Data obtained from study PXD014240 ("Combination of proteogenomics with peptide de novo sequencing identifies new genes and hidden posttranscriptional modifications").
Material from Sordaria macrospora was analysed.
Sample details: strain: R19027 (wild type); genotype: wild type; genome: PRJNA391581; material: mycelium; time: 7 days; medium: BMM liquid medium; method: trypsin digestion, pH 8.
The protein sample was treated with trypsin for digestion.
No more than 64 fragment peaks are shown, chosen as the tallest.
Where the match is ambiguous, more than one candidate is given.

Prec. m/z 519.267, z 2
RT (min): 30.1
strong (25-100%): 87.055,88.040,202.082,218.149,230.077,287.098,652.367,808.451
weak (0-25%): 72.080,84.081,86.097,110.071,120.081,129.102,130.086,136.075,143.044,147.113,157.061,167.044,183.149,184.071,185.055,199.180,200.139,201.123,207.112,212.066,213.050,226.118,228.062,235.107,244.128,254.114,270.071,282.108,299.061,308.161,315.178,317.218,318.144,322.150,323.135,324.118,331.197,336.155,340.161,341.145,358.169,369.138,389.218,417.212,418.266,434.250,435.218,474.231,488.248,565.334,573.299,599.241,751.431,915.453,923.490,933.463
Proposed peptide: NDGVSFTVAK
Certainty: 99%
PTMs: none; Chemical formula: C45H72N12O16; Backbone bonds with an ion: 9 of 9; Protein match: Crh-like protein (SMACR_04613, A0A8S9A3L7); Protein's organism: Sordaria macrospora
Peak assignments: y6 at 652.367, b2 at 230.077, b3 at 287.098, y8 at 808.451, immonium D at 88.040, a1 at 87.055, a2 at 202.082, y2 at 218.149, immonium V at 72.080, y5 at 565.334, y4 at 418.266, y1-H2O at 129.102, y1 at 147.113, y3 at 317.218, internal SFT-H2O at 318.144, y7 at 751.431, b2-NH3 at 213.050, internal SFT at 336.155, y9 at 923.490, b3-NH3 at 270.071, immonium K-NH3 at 84.081, immonium F at 120.081, y1-NH3 at 130.086, b2-H2O at 212.066, internal SF at 235.107, internal SF-CO at 207.112, y2-NH3 at 201.123, y2-H2O at 200.139, internal GVS at 244.128, internal GVS-H2O at 226.118, b4-NH3 at 369.138